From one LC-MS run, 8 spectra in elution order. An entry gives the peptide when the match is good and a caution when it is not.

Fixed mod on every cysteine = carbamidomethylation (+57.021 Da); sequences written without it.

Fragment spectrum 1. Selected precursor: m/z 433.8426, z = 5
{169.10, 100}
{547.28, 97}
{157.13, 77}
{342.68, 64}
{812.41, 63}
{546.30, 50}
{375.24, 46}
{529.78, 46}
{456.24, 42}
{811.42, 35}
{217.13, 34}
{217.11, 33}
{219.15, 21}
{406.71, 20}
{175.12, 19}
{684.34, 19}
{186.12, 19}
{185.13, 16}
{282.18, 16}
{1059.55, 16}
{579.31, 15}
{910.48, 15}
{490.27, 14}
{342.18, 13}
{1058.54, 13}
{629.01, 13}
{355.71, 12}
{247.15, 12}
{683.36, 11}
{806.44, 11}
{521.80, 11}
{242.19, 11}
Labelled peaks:
| m/z | ion |
|---|---|
| 175.12 | y1+ |
| 375.24 | y3+ |
| 546.30 | y5+ |
| 683.36 | y6+ |
| 342.18 | y6++ |
| 811.42 | y8+ |
| 910.48 | y9+ |
| 185.13 | b2+ |
| 282.18 | b3+ |
| 157.13 | a2+ |
Candidate sequences:
#1 IAPALKDGKNVFVGAHGNSIR selected as M+1	0.90

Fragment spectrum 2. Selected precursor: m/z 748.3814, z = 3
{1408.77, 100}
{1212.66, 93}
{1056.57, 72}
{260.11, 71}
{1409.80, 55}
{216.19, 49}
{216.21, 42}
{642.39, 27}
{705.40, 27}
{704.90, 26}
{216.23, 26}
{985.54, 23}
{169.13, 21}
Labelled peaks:
| m/z | ion |
|---|---|
| 642.39 | y5+ |
| 985.54 | y8+ |
| 1056.57 | y9+ |
| 1212.66 | y11+ |
| 1408.77 | y13+ |
| 704.90 | y13++ |
| 260.11 | b2+ |
| 705.40 | y13++ 13C |
Candidate sequences:
#1 VCSLNTCPVGVATQNPELRK	0.90
Error: +1.1 ppm

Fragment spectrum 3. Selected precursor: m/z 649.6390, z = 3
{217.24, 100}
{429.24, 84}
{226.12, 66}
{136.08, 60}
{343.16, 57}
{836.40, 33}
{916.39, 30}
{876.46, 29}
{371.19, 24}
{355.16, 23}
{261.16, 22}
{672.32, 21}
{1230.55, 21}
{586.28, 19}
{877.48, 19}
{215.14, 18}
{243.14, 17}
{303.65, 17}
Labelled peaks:
| m/z | ion |
|---|---|
| 261.16 | y2+ |
| 586.28 | y5+ |
| 916.39 | y8+ |
| 1230.55 | y12+ |
| 343.16 | b3+ |
Candidate sequences:
#1 INDIFNGSGITNDMGHNK	0.90
Error: -0.0 ppm

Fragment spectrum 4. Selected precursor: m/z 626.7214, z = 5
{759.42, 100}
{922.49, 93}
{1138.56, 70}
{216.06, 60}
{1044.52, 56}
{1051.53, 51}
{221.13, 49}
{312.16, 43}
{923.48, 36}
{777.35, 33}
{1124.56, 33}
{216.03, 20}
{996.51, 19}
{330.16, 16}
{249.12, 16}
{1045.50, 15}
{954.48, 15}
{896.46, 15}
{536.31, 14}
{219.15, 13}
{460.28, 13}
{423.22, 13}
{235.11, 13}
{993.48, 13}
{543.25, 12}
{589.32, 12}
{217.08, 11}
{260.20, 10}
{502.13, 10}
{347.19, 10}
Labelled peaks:
| m/z | ion |
|---|---|
| 423.22 | y3+ |
| 536.31 | y4+ |
| 1044.52 | y9+ |
| 896.46 | y15++ |
| 235.11 | b2+ |
| 777.35 | b7+ |
Candidate sequences:
#1 SFGDKNQVTFVDIKHQQIGGEQHIFEK	0.60

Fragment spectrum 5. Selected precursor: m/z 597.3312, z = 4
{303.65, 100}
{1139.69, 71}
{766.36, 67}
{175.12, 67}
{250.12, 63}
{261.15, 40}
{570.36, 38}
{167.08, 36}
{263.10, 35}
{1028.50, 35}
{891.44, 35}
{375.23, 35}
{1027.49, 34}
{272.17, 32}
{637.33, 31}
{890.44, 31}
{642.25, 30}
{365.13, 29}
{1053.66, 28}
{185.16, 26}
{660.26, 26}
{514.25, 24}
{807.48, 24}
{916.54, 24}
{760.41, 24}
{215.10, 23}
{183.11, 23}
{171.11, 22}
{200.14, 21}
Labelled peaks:
| m/z | ion |
|---|---|
| 261.15 | y2+ |
| 570.36 | y10++ |
| 807.48 | y14++ |
| 660.26 | b6+ |
| 642.25 | b6-H2O+ |
Candidate sequences:
#1 QMEVDGIFDVLPKKEVALLNK	0.60

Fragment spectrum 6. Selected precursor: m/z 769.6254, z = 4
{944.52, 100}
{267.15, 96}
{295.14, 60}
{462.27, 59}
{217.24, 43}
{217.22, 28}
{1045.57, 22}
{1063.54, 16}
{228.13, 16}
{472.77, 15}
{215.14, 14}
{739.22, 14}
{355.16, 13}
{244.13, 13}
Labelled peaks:
| m/z | ion |
|---|---|
| 462.27 | y4+ |
| 944.52 | y8+ |
| 472.77 | y8++ |
| 1045.57 | y9+ |
| 295.14 | b2+ |
| 267.15 | a2+ |
| 215.14 | internal LT |
| 244.13 | internal DK |
| 355.16 | internal PEQ |
Candidate sequences:
#1 FFMVDKQGLLFDDMDDLTPEQKPFAK	0.60

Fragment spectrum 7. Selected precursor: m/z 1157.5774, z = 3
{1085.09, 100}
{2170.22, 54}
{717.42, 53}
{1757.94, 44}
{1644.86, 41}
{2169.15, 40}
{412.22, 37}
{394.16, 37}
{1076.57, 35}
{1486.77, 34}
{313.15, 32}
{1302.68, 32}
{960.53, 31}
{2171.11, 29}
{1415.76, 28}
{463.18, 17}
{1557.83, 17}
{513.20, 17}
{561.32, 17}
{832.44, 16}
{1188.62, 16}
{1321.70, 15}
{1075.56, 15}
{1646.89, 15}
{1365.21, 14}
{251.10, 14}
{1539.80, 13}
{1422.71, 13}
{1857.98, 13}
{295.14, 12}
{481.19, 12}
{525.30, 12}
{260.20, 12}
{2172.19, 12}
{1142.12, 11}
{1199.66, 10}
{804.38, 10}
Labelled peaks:
| m/z | ion |
|---|---|
| 260.20 | y2+ |
| 561.32 | y5+ |
| 717.42 | y7+ |
| 832.44 | y8+ |
| 960.53 | y9+ |
| 1075.56 | y10+ |
| 1302.68 | y12+ |
| 1415.76 | y13+ |
| 1557.83 | y15+ |
| 1644.86 | y16+ |
| 1757.94 | y17+ |
| 2169.15 | y21+ |
| 1085.09 | y21++ |
| 394.16 | b3+ |
| 481.19 | b4+ |
| 1076.57 | y21-NH3++ |
| 1486.77 | y29-H2O++ |
| 463.18 | b4-H2O+ |
| 251.10 | internal YS |
| 295.14 | internal PSQ-H2O |
| 313.15 | internal PSQ |
| 412.22 | internal NLPS |
| 513.20 | internal YSFD |
| 525.30 | internal PSQVL |
Candidate sequences:
#1 TEYSFDSGSTNLPSQVLSAALNLDKDGVSDVIK	0.90
Error: +0.1 ppm

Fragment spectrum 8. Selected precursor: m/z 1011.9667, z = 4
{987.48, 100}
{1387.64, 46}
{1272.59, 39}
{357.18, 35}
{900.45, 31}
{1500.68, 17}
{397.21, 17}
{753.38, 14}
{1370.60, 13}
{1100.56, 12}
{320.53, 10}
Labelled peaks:
| m/z | ion |
|---|---|
| 397.21 | y3+ |
| 753.38 | y6+ |
| 900.45 | y7+ |
| 987.48 | y8+ |
| 1100.56 | y9+ |
| 1272.59 | y11+ |
| 1387.64 | y12+ |
| 357.18 | b3+ |
| 1370.60 | y12-NH3+ |
Candidate sequences:
#1 LNEVYLVESEFEKDGDLSENSFLDGDISFENLSYK	0.60

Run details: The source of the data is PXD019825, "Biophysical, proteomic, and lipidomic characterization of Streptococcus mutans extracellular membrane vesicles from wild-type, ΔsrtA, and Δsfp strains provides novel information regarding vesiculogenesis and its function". Species sampled: Streptococcus mutans serotype C. Sample details: material: cytoplasmic membrane; medium: Terleckyj defined medium; genotype: sfp deletion. The enzyme used for digestion was trypsin. The mass spectrometer used for acquisition was Q Exactive HF.